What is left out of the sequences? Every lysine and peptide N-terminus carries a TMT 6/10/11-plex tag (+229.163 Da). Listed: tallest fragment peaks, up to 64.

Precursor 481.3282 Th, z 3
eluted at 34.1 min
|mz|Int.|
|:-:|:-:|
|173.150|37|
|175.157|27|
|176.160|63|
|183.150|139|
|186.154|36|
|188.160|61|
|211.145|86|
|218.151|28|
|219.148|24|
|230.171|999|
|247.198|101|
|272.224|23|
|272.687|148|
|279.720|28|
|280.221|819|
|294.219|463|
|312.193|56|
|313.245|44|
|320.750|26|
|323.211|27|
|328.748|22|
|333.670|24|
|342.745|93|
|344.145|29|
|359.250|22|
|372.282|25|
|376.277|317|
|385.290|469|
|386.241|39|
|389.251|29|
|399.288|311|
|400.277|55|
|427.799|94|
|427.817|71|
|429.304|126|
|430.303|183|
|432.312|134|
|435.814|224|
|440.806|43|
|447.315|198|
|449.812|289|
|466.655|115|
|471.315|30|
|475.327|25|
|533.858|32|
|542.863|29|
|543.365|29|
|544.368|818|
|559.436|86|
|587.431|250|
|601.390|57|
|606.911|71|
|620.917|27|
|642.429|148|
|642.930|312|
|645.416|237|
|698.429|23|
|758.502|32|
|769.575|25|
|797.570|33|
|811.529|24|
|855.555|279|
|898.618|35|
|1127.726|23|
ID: KPITPAK [secure, 99%]
Modified residues: only the fixed ones
Monoisotopic mass: 1440.9637 Da
Precursor mass error: -0.6 ppm
Intensity explained: 59%
Bond coverage: 6 of 6
Annotation: 376.277 [y1 +K] | 447.315 [y2 +A] | 544.368 [y3 +P] | 272.687 [y3^2+] | 645.416 [y4 +T] | 323.211 [y4^2+] | 758.502 [y5 +I] | 855.555 [y6 +P] | 587.431 [b1 +K] | 294.219 [b1^2+] | 342.745 [b2^2+ +P] | 797.570 [b3 +I] | 399.288 [b3^2+] | 898.618 [b4 +T] | 449.812 [b4^2+] | 533.858 [b6^2+ +PA] | 359.250 [y1-17] | 429.304 [y2-18] | 440.806 [b4-18^2+] | 559.436 [a1] | 769.575 [a3] | 475.327 [p-18^3+] | 183.150 [internal PI-28] | 211.145 [internal PI] | 312.193 [internal PIT] | 230.171 [cleaved tag]

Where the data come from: This one is from Drosophila melanogaster. Sample conditions: run type: fraction series; strain: w1118; material: thorax (skeletal muscle), male; mixed conditions: age 1 week and 8 weeks; fraction: 11. Digestion enzyme: trypsin. The mass spectrometer used was Orbitrap Fusion, with HCD as the fragmentation method.